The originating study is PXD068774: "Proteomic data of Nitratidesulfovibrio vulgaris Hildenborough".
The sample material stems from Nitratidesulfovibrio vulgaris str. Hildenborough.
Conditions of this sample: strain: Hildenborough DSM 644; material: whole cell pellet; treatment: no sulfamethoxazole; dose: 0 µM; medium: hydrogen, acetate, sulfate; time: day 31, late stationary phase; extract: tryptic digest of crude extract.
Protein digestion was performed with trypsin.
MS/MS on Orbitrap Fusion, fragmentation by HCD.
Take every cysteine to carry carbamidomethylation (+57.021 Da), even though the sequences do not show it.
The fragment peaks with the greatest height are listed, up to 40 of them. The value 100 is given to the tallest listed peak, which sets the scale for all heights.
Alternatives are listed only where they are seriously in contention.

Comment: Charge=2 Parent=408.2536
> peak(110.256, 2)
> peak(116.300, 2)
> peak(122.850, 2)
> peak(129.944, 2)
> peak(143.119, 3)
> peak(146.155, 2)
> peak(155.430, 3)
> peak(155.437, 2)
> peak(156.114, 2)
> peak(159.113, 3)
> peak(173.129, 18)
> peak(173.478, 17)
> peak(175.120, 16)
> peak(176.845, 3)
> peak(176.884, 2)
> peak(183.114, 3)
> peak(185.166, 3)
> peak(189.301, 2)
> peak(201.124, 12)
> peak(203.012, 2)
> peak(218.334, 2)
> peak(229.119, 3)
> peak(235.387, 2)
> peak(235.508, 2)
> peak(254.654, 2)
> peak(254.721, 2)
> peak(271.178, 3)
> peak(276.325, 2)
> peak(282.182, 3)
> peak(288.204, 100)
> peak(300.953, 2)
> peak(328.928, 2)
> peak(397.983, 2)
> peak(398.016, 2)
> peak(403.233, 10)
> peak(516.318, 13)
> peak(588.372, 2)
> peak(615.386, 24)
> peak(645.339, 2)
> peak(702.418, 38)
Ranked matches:
1) LSVIDIR (high)
Modified residues: none
Chemical formula: C36H66N10O11
Precursor error: +1.7 ppm
Intensity explained: 75%
Backbone bonds with an ion: 6 of 6
From protein: Thiosulfate reductase, putative (DVU_0173, Q72FP0)
Order not shown by the fragments: none
Fragment ions:
ion	m/z
a2	173.129
y1	175.120
b2-H2O	183.114
b2	201.124
int. ID	229.119
y2-NH3	271.178
b3-H2O	282.182
y2	288.204
y3	403.233
y4	516.318
y5	615.386
y6	702.418